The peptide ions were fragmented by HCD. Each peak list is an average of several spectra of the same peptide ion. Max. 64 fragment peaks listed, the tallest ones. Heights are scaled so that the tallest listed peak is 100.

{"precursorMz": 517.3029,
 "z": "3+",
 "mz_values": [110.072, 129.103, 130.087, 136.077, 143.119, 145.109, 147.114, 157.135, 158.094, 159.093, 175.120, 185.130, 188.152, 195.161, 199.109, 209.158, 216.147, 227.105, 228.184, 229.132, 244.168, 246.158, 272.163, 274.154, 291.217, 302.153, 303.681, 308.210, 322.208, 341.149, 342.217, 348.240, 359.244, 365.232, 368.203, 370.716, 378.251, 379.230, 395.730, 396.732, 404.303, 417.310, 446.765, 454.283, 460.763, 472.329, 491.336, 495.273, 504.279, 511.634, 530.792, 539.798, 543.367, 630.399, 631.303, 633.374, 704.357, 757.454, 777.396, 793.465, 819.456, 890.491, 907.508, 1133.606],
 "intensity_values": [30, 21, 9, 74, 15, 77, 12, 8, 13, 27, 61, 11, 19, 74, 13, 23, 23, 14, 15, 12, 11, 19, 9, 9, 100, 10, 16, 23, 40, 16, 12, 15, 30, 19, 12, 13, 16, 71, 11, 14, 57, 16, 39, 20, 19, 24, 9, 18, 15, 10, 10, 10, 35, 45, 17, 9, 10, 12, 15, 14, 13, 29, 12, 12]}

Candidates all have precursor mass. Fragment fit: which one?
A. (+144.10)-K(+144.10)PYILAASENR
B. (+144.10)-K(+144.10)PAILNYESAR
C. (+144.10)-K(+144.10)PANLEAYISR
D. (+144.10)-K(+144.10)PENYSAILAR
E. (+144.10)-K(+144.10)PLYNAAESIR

The peptide is (+144.10)-K(+144.10)PENYSAILAR (D). Per candidate, the matched b and y ions number 4 for A, 5 for B, 4 for C, 17 for D and 5 for E.

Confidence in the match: 0.99
Fragment annotation:
* 145.11 = tag ion
* 136.08 = Y immonium
* 379.23 = b4++
* 175.12 = y1
* 630.40 = y6
* 322.21 = b3++
* 543.37 = y5
* 359.24 = y3
* 472.33 = y4
* 209.16 = b1++
* 460.76 = b5++
* 246.16 = y2
* 495.27 = b6-H2O++
* 417.31 = b1
* 341.15 = PEN internal
* 504.28 = b6++
* 227.11 = PE internal
* 793.47 = y7
* 199.11 = PE-CO internal
* 158.09 = y1-NH3
* 370.72 = b4-NH3++
* 907.51 = y8
* 229.13 = y2-NH3
* 1133.61 = y10
* 757.45 = b4
* 342.22 = y3-NH3
* 185.13 = AI internal
* 539.80 = b7++
* 511.63 = prec-NH3+++
* 530.79 = b7-H2O++
* 272.16 = SAI internal
* 157.14 = AI-CO internal